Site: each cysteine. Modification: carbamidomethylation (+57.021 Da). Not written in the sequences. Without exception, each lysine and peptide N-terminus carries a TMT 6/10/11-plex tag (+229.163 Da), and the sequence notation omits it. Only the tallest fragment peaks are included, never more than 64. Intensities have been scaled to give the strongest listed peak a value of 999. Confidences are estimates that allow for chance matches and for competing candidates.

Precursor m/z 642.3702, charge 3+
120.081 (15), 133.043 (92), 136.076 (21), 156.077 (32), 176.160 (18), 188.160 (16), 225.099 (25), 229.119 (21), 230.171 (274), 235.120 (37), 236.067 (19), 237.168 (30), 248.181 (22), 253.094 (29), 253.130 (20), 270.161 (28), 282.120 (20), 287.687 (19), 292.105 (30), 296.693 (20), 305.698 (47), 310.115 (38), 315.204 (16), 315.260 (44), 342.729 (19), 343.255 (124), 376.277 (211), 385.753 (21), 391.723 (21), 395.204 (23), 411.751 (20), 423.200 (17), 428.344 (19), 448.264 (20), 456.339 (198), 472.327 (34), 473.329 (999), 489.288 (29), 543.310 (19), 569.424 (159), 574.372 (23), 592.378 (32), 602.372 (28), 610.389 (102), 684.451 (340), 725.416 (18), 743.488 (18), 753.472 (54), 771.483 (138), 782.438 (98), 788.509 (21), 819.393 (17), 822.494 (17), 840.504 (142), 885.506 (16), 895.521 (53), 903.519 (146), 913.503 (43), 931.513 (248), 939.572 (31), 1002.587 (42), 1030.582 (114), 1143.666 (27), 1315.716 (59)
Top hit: LLLDSCVIGDHPK (almost certain)
Modifications: only the fixed ones | Elemental formula: C80[13C]8H147N19[15N]2O24S | Calculated monoisotopic mass: 1924.0858 Da | Backbone bonds with an ion: 12 of 12 | From protein: Sodium- and chloride-dependent glycine transporter 2 (Slc6a5, Q761V0) | Species: Mus musculus | Neutral mass: 1924.089 Da | Order not fixed by the main ion series: none
Peak identities: C(cam) immonium at 133.043 | internal DH-28 at 225.099 | internal LD at 229.119 | intact tag at 230.171 | internal HP at 235.120 | y2(2+) at 237.168 | internal DH at 253.094 | y3(2+) at 305.698 | internal GDH at 310.115 | a1 at 315.260 | b1 at 343.255 | y1 at 376.277 | y5(2+) at 391.723 | internal IGDH at 423.200 | a2 at 428.344 | y6(2+) at 448.264 | b2 at 456.339 | y2 at 473.329 | y7-17(2+) at 489.288 | b3 at 569.424 | y3-18 at 592.378 | y3 at 610.389 | b4 at 684.451 | y4 at 725.416 | a5 at 743.488 | b5-18 at 753.472 | b5 at 771.483 | y5 at 782.438 | y6 at 895.521 | a6 at 903.519 | b6-18 at 913.503 | b6 at 931.513 | a7 at 1002.587 | b7 at 1030.582 | b8 at 1143.666 | b10 at 1315.716

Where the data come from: The material is from Mus musculus. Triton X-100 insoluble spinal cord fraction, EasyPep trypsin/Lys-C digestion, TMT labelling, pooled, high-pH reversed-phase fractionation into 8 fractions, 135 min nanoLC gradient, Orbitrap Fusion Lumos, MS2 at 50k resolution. Experimental condition: material: spinal cord, Triton X-100 insoluble fraction; extract: 0.5% Triton X-100 insoluble fraction. Proteins were subjected to digestion with trypsin. The peptides were measured on Orbitrap Fusion Lumos.